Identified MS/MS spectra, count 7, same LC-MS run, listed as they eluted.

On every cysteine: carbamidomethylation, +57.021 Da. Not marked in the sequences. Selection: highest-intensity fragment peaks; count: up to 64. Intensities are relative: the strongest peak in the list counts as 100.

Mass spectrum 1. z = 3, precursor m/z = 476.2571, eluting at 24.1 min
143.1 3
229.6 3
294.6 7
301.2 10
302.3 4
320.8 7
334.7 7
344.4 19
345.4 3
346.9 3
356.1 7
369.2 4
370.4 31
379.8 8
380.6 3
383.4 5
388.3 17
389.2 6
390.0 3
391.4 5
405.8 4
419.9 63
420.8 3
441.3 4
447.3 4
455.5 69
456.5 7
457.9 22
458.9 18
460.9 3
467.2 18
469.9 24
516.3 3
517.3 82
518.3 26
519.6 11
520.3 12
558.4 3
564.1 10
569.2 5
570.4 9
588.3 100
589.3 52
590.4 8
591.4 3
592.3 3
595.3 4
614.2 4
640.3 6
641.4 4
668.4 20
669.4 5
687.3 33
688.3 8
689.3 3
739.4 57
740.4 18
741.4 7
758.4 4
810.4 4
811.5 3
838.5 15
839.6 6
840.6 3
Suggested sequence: FAHAAAVAVAESPGK via the M+1 peak
Probability correct: 0.99
Elemental formula: C64H100N18O19
Backbone bonds with an ion: 7 of 14
Annotated peaks: {"y3+": 301.2, "b7++": 334.7, "y7++": 344.4, "b3+": 356.1, "b8++": 370.4, "y8++": 379.8, "y4+": 388.3, "y4+ 13C": 389.2, "b9++": 419.9, "b10++": 455.5, "p-H2O+++": 469.9, "y5+": 517.3, "y5+ 13C": 518.3, "b11++": 519.6, "y6-H2O+": 570.4, "y6+": 588.3, "y6+ 13C": 589.3, "b7+": 668.4, "y7+": 687.3, "y7+ 13C": 688.3, "b8+": 739.4, "b8+ 13C": 740.4, "y8+": 758.4, "b9+": 838.5, "b9+ 13C": 839.6}

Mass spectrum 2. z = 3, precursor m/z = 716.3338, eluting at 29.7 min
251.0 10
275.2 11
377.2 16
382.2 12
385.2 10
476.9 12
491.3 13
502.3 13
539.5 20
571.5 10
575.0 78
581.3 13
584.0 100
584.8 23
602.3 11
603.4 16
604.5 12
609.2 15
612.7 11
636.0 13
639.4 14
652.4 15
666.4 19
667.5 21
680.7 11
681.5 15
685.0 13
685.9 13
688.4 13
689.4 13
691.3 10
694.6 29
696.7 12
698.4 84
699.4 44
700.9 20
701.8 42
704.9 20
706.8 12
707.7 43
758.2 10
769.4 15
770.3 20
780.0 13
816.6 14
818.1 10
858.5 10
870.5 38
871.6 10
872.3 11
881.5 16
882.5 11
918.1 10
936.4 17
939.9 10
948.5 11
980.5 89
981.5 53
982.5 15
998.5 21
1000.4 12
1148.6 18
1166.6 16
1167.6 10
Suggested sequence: SYSSDKVNVPAGATCTMTEK via the M+1 peak
Probability correct: 0.99
Elemental formula: C88H144N24O34S2
Backbone bonds with an ion: 11 of 19
Annotated peaks: {"y3+": 377.2, "y6++": 385.2, "b10++": 539.5, "y11++": 584.0, "b12++": 603.4, "y5+": 609.2, "y6+": 769.4, "y7+": 870.5, "y7+ 13C": 871.6, "b8+": 881.5, "b8+ 13C": 882.5, "y18++": 948.5, "b9+": 980.5, "b9+ 13C": 981.5, "y9+": 998.5, "b19++": 1000.4, "b11+": 1148.6, "y11+": 1166.6, "y11+ 13C": 1167.6}

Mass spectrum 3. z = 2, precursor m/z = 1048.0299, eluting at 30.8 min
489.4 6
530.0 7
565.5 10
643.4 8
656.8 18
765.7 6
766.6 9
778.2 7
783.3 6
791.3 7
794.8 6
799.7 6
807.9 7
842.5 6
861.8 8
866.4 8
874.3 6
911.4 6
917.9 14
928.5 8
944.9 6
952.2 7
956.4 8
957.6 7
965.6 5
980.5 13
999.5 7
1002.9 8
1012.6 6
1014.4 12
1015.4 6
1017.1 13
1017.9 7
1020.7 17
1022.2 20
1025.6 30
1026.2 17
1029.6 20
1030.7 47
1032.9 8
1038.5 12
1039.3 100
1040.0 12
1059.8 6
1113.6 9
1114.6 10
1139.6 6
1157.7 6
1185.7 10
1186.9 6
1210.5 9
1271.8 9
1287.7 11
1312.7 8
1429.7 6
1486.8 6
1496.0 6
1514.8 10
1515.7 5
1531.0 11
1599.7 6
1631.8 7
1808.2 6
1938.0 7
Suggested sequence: RLASHTSAMTTATLATMSSR via the M+1 peak
Probability correct: 0.90
Elemental formula: C84H148N28O30S2
Backbone bonds with an ion: 4 of 19
Annotated peaks: {"b5+": 565.5, "y8+": 866.4, "y10-H2O+": 1020.7, "b11+": 1157.7, "b12-H2O+": 1210.5, "b13-NH3+": 1312.7, "y19+": 1938.0}

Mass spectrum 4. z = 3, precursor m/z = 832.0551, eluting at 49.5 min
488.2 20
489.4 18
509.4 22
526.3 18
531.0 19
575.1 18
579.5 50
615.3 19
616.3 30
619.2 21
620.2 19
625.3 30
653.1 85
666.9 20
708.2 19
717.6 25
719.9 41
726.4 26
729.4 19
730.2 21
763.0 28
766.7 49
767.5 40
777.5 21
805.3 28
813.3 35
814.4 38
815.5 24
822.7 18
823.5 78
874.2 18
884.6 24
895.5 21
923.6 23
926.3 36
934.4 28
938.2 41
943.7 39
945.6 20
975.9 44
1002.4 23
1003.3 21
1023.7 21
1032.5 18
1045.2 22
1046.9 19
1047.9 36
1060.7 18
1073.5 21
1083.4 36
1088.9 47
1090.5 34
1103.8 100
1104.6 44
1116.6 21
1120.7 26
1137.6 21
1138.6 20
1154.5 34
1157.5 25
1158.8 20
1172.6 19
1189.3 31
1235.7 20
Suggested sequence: WTDSEQTIEVFPHNTNTGNFR via the M+1 peak
Probability correct: 0.99
Elemental formula: C109H157N31O37
Backbone bonds with an ion: 12 of 20
Annotated peaks: {"y10++": 579.5, "b5+": 619.2, "y11++": 653.1, "y6+": 708.2, "b12++": 717.6, "b6-NH3+ or y19-H2O+++": 730.2, "y13++": 766.7, "y14++": 823.5, "y15++": 874.2, "b15-H2O++": 884.6, "y16++": 938.2, "y17++": 1002.4, "b9-NH3+": 1073.5, "b9+": 1090.5, "y19++": 1103.8, "y20++": 1154.5, "y10+": 1157.5}

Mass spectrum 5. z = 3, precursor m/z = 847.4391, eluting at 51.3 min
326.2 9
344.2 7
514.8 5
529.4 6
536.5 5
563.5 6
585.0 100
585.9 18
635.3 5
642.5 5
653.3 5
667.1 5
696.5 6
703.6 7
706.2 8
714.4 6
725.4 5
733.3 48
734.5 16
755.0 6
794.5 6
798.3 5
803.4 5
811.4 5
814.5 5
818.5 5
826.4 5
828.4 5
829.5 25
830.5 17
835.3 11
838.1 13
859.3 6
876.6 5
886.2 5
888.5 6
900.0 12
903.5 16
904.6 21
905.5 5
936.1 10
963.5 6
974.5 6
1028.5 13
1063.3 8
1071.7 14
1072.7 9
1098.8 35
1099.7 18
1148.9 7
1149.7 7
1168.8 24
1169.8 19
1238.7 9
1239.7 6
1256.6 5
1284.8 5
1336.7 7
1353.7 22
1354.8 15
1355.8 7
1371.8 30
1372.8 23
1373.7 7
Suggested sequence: ELTPTEATGEKVDPPAGLPTVSMAK via the M+1 peak
Probability correct: 0.90
Elemental formula: C110H183N27O39S
Backbone bonds with an ion: 7 of 24
Annotated peaks: {"b3-H2O+": 326.2, "b3+": 344.2, "y11++": 536.5, "y12++": 585.0, "y13++": 642.5, "b6-H2O+": 653.3, "y7+": 733.3, "y8-NH3+": 829.5, "y8-NH3+ 13C": 830.5, "y9+": 903.5, "y10+": 974.5, "y11+": 1071.7, "y11+ 13C": 1072.7, "y22++": 1098.8, "y12+": 1168.8, "y12+ 13C": 1169.8, "b12-H2O+": 1238.7, "b12+": 1256.6, "b13-H2O+": 1353.7, "b13-H2O+ 13C": 1354.8, "b13+": 1371.8, "b13+ 13C": 1372.8}

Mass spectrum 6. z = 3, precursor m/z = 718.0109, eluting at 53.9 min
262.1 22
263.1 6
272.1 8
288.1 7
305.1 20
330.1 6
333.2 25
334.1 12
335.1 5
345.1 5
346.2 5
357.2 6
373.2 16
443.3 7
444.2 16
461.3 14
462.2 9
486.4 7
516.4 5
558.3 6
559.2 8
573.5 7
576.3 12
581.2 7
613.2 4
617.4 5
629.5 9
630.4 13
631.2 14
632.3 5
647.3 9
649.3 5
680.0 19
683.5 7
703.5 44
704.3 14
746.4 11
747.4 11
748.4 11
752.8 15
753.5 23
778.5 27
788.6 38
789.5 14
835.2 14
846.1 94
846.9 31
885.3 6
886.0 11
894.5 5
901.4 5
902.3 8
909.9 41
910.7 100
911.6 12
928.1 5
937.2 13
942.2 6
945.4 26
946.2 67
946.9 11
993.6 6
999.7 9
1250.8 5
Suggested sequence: GGFAQDAVFLDGASMGSGAHVR via the M+2 peak
Probability correct: 0.90
Elemental formula: C92H140N28O30S
Backbone bonds with an ion: 10 of 21
Annotated peaks: {"b3+": 262.1, "b4+": 333.2, "b5-H2O+": 443.3, "b5-NH3+": 444.2, "b5+": 461.3, "b6-NH3+": 559.2, "b6+": 576.3, "y13++": 629.5, "y19+++ or b7-NH3+": 630.4, "b7+": 647.3, "y7+": 683.5, "b8+": 746.4, "y15++": 752.8, "b18++": 835.2, "y9+": 901.4, "y18++": 909.9, "y19++": 945.4}

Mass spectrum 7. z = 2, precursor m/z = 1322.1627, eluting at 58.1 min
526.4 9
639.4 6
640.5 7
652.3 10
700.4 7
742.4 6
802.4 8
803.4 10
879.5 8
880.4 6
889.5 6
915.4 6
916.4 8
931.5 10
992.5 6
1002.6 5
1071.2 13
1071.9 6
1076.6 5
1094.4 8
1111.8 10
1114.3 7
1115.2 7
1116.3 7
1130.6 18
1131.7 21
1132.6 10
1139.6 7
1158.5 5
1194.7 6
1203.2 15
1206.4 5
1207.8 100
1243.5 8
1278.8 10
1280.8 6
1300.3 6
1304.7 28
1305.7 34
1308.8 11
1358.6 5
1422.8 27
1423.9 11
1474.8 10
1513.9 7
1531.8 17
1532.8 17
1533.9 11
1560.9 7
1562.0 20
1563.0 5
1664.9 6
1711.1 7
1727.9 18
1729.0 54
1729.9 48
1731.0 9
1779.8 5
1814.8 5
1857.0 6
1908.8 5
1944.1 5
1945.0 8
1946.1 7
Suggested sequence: GTGLSSPVSEPVGSAADQAEYLTHLR via the M+1 peak
Probability correct: 0.90
Elemental formula: C113H180N32O41
Backbone bonds with an ion: 12 of 25
Annotated peaks: {"y4+": 526.4, "y5+": 639.4, "y6+": 802.4, "b10+": 915.4, "y7+": 931.5, "y8+": 1002.6, "b12+": 1111.8, "y21++": 1114.3, "y9+": 1130.6, "b15-H2O+": 1308.8, "y13+": 1474.8, "y14-H2O+": 1513.9, "y14+": 1531.8, "y14+ 13C": 1532.8, "y16+": 1727.9, "y17+": 1857.0, "y18+": 1944.1}

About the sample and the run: Species of origin: Cutibacterium granulosum DSM 20700. The peptides result from digestion with trypsin. MS2 spectra: CID, acquired on Orbitrap Fusion Lumos. Fragment masses are of low resolution, good to about 0.5 m/z.